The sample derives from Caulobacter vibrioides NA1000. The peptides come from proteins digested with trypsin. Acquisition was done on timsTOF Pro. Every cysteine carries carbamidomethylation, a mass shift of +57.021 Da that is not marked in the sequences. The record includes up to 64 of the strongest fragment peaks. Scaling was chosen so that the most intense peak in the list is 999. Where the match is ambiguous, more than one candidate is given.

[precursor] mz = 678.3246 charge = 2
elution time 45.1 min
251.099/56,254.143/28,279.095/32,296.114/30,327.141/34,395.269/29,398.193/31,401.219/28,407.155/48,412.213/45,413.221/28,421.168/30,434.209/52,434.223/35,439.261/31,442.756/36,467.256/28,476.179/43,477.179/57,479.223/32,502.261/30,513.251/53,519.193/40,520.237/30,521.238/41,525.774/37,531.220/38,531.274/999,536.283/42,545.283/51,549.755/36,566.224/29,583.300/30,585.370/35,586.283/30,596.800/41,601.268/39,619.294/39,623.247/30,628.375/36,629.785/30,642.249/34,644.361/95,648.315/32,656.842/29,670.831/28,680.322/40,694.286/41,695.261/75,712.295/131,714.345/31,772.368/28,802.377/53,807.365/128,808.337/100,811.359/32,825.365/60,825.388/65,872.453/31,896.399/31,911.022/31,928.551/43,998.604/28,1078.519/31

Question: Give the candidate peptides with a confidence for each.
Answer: DYQSFAIPGVAST
Confidence: 0.99

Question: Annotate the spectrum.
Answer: 251.099 -> a2, 279.095 -> b2, 407.155 -> b3, 434.223 -> y5, 476.179 -> b4-H2O, 531.274 -> y6, 623.247 -> b5-H2O, 644.361 -> y7, 694.286 -> b6-H2O, 695.261 -> b6-NH3, 712.295 -> b6, 807.365 -> b7-H2O, 808.337 -> b7-NH3, 825.388 -> b7, 1078.519 -> b10

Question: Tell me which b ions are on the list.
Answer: b2, b3, b6, b7 and b10.

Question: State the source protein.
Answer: TonB dependent receptor (CCNA_03615, A0A0H3CDK2), residues 418 to 430.

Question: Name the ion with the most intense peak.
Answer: m/z 531.274 is due to y6, that is, the last 6 residues (PGVAST), charge 1+.

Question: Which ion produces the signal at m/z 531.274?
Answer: m/z 531.274 is due to y6, that is, the last 6 residues (PGVAST), charge 1+.